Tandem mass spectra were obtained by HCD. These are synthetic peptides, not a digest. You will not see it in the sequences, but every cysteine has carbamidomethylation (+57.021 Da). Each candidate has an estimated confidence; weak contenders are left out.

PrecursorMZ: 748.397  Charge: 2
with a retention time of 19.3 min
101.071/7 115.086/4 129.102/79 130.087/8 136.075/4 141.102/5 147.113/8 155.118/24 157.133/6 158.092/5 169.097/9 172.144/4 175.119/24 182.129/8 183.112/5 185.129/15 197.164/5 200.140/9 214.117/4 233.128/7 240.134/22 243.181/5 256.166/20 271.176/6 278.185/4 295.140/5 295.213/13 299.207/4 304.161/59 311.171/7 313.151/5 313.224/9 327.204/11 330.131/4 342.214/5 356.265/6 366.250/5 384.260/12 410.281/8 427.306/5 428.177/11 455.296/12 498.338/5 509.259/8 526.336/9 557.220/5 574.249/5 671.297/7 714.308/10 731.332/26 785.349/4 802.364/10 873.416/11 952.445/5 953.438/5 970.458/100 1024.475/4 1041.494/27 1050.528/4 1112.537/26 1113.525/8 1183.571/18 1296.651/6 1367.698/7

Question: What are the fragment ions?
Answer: y1 +R at 175.119 | y2 +E at 304.161 | y6 at 731.332 | y7 +A at 802.364 | y8 +A at 873.416 | y9 +P at 970.458 | y10 +A at 1041.494 | y11 +A at 1112.537 | y12 +A at 1183.571 | y13 +L at 1296.651 | y14 +A at 1367.698 | b2 +KA at 200.140 | b3 +L at 313.224 | b4 +A at 384.260 | b5 +A at 455.296 | b6 +A at 526.336 | y1-NH3 at 158.092 | y6-NH3 at 714.308 | y7-NH3 at 785.349 | y9-H2O at 952.445 | y9-NH3 at 953.438 | y10-NH3 at 1024.475 | b2-H2O at 182.129 | b2-NH3 at 183.112 | b3-H2O at 295.213 | b4-H2O at 366.250 | a2 at 172.144 | a4 at 356.265 | a5 at 427.306 | a6 at 498.338 | AP-CO internal at 141.102 | AL-CO internal at 157.133 | AP internal at 169.097 | AL internal at 185.129 | AAA internal at 214.117 | AAP internal at 240.134 | ALA internal at 256.166 | PSQ-H2O internal at 295.140 | AAAP internal at 311.171 | PSQ internal at 313.151 | ALAA internal at 327.204 | PSQD internal at 428.177 | PSQDE internal at 557.220 | Imm-Q at 101.071

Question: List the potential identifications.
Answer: {"KALAAAPAAPSQDER": "firm"}

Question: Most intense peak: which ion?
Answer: Assignment for m/z 970.458: y9, i.e. the last 9 residues (PAAPSQDER), charge 1+.

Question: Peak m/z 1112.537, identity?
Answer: The signal at m/z 1112.537 is annotated y11: the last 11 residues (AAPAAPSQDER), charge 1+.

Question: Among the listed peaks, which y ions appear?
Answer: y1, y2, y6, y7, y8, y9, y10, y11, y12, y13 and y14.

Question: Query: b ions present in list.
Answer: b2, b3, b4, b5 and b6.